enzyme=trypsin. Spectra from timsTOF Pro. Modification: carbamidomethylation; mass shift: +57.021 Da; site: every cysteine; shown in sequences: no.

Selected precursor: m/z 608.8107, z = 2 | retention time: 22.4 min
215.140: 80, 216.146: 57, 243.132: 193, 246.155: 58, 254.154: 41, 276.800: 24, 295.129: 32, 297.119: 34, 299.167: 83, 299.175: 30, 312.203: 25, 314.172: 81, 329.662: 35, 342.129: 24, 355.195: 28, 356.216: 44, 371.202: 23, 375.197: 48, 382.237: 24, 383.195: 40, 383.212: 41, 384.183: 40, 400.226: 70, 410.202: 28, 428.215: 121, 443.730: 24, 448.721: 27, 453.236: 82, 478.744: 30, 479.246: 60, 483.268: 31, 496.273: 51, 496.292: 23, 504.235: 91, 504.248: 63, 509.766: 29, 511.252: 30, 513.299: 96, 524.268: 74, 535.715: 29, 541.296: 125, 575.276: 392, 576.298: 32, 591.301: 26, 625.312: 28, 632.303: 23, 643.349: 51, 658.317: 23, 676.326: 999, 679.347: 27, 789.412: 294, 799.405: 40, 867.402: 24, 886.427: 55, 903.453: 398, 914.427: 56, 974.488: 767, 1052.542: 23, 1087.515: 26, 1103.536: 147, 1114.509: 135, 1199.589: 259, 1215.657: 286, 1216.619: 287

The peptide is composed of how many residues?
It has 11 residues.

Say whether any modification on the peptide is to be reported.
Nope.

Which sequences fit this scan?
LEANLTAEEAR (confidence 0.99)

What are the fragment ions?
- a2, 215.140
- b2, 243.132
- y2, 246.155
- b3, 314.172
- y6-H2O++, 329.662
- y3, 375.197
- b4-H2O, 410.202
- b4, 428.215
- y9-H2O++, 478.744
- y4, 504.235
- a5, 513.299
- b5-NH3, 524.268
- b5, 541.296
- y5, 575.276
- b6-NH3, 625.312
- y6-H2O, 658.317
- y6, 676.326
- y7, 789.412
- y8-NH3, 886.427
- y8, 903.453
- y9, 974.488
- y10, 1103.536
- parent, 1216.619

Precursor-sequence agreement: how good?
Theory gives m/z 608.8120; the error is then -2.2 ppm.

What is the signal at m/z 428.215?
Ion: b4. m/z: 428.215. Corresponds to the first 4 residues (LEAN), charge 1+.

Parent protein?
Peptide methionine sulfoxide reductase MsrB (msrB, B8GY23), residues 25 to 35.

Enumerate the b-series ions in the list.
b2, b3, b4 and b5.